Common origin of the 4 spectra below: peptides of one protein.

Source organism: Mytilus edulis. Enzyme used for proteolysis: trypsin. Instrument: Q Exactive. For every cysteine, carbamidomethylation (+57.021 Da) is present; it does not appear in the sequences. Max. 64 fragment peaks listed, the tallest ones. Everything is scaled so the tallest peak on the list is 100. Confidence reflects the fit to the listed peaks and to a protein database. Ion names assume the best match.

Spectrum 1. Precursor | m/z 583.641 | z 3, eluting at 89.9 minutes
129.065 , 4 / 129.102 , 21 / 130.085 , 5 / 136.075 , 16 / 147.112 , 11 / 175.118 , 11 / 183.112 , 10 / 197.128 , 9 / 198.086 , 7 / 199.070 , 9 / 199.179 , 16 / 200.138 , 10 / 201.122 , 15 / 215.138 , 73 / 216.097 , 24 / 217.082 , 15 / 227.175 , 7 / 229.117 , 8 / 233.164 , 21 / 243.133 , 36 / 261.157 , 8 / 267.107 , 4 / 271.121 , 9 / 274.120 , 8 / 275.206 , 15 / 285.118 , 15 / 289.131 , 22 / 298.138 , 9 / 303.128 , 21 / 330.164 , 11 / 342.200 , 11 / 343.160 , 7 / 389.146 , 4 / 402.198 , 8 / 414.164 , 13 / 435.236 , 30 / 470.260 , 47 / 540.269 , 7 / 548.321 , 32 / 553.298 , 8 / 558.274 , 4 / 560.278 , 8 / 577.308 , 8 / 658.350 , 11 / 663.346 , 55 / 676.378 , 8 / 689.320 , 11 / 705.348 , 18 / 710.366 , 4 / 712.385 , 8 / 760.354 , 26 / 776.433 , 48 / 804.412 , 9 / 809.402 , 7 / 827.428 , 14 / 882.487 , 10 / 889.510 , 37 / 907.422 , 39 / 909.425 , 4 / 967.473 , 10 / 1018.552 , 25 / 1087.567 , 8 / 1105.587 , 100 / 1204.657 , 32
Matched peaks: y1-H2O at 129.10, y1-NH3 at 130.09, y1 at 147.11, internal SQ-H2O at 198.09, internal ES-H2O at 199.07, internal LI-CO at 199.18, internal ID-CO at 201.12, a2 at 215.14, internal SQ at 216.10, internal ES at 217.08, internal LI at 227.18, internal ID at 229.12, b2 at 243.13, internal LC at 274.12, y2 at 275.21, internal SSQ-H2O at 285.12, internal CK at 289.13, internal SSQ at 303.13, b3 at 330.16, internal LID at 342.20, internal DLC at 389.15, internal SSQV at 402.20, y3 at 435.24, y4 at 548.32, y9++ at 553.30, y11-NH3++ at 658.35, y5 at 663.35, y6 at 776.43, y14-H2O++ at 809.40, y7 at 889.51, y8 at 1018.55, y9-H2O at 1087.57, y9 at 1105.59, y10 at 1204.66
Sequence: LESSQVSELIDLCKK (confident, 99%)

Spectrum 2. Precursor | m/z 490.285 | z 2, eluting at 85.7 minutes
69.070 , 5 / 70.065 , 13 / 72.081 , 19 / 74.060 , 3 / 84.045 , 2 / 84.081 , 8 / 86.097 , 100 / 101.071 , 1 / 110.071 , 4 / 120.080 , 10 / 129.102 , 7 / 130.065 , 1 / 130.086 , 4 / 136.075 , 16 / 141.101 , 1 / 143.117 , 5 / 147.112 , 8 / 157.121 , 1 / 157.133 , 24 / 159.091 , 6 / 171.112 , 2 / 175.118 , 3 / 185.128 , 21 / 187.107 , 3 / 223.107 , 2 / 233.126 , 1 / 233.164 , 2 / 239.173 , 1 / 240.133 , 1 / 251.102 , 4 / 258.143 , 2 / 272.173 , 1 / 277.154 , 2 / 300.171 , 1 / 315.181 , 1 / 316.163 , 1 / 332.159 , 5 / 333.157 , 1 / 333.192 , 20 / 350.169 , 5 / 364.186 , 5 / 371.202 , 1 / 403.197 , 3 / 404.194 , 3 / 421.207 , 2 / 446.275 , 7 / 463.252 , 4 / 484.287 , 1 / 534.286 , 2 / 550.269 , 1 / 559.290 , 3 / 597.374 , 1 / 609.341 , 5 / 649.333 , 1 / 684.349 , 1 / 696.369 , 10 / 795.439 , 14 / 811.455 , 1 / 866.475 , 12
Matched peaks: imm(V) at 72.08, imm(K-NH3) at 84.08, imm(L/I) at 86.10, y1-H2O at 129.10, y1-NH3 at 130.09, imm(Y) at 136.08, internal AV-CO at 143.12, y1 at 147.11, a2 at 157.13, imm(W) at 159.09, internal AV at 171.11, b2 at 185.13, internal VS at 187.11, internal SY-CO at 223.11, internal AVS-H2O at 240.13, internal SY at 251.10, internal AVS at 258.14, internal LW-CO at 272.17, internal YL at 277.15, internal LW at 300.17, y2-H2O at 315.18, y2-NH3 at 316.16, internal VSY-H2O at 332.16, y2 at 333.19, internal VSY at 350.17, internal SYL at 364.19, internal AVSY at 421.21, y3 at 446.28, internal VSYL at 463.25, b5 at 534.29, y4 at 609.34, y5 at 696.37, y6 at 795.44, y7 at 866.48
Sequence: IAVSYLWK (confident, 99%)

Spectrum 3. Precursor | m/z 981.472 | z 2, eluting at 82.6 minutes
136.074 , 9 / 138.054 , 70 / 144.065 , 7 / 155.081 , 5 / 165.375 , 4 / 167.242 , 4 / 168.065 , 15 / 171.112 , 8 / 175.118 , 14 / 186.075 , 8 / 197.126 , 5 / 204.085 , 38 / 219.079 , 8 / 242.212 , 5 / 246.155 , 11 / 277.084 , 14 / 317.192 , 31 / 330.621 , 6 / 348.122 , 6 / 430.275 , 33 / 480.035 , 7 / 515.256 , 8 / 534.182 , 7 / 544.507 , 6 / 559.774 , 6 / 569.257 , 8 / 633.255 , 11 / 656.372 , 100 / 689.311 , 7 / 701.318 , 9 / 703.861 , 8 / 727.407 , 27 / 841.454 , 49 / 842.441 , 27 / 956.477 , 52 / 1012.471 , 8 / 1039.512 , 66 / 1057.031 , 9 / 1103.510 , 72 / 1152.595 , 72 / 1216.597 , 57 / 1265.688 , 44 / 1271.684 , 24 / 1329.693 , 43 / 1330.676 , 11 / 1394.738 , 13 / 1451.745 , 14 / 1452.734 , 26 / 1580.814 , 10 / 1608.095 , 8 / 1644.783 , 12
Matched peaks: b2 at 171.11, y1 at 175.12, internal AM(+15.99) at 219.08, y2 at 246.16, internal M(+15.99)E at 277.08, y3 at 317.19, internal AM(+15.99)E at 348.12, y4 at 430.28, b6-CH4SO at 569.26, b6 at 633.26, y6 at 656.37, y7 at 727.41, y8 at 841.45, y9 at 956.48, y10-CH4SO at 1039.51, y10 at 1103.51, y11-CH4SO at 1152.60, y11 at 1216.60, y12-CH4SO at 1265.69, y12 at 1329.69, y14-CH4SO at 1451.75, y15 at 1644.78
Sequence: VAM(+15.99)EGELLM(+15.99)DNAPEIAAR (confident, 99%)

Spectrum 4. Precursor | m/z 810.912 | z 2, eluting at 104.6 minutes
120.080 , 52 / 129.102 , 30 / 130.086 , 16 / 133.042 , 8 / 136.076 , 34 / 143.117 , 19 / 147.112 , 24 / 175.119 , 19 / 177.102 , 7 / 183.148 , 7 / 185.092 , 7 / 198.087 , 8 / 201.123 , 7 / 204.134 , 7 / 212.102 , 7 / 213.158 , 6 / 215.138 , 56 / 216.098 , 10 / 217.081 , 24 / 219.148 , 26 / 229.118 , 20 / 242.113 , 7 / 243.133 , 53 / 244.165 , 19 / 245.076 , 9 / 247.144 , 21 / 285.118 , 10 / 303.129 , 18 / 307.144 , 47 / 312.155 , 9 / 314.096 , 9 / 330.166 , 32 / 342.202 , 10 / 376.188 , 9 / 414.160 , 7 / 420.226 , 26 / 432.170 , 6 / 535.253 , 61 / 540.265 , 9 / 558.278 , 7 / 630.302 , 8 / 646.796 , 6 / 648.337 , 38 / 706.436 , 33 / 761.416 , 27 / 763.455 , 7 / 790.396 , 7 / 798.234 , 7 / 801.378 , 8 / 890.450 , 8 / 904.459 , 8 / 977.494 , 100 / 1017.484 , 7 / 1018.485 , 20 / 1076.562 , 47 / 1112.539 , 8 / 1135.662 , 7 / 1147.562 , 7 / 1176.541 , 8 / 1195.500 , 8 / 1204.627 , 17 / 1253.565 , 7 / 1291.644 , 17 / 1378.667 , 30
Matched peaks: y1-H2O at 129.10, y1-NH3 at 130.09, imm(C(cam)) at 133.04, y1 at 147.11, internal SQ-H2O at 198.09, internal ID-CO at 201.12, a2 at 215.14, internal SQ at 216.10, internal ES at 217.08, internal ID at 229.12, b2 at 243.13, internal SSQ-H2O at 285.12, internal SSQ at 303.13, y2 at 307.14, b3-H2O at 312.16, b3 at 330.17, internal LID at 342.20, y3 at 420.23, internal ESSQ at 432.17, y4 at 535.25, y5 at 648.34, y6 at 761.42, y7 at 890.45, y8 at 977.49, y9 at 1076.56, y10 at 1204.63, y11 at 1291.64, y12 at 1378.67
Sequence: LESSQVSELIDLCK (confident, 99%)

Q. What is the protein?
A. Mitochondrial proton/calcium exchanger protein (MEDL_37658, A0A8S3T1Q3).

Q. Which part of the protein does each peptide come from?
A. IAVSYLWK (186-193), VAMEGELLMDNAPEIAAR (473-490), LESSQVSELIDLCK (689-702), LESSQVSELIDLCKK (689-703).

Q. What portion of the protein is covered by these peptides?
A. 6% (41 of 744 residues).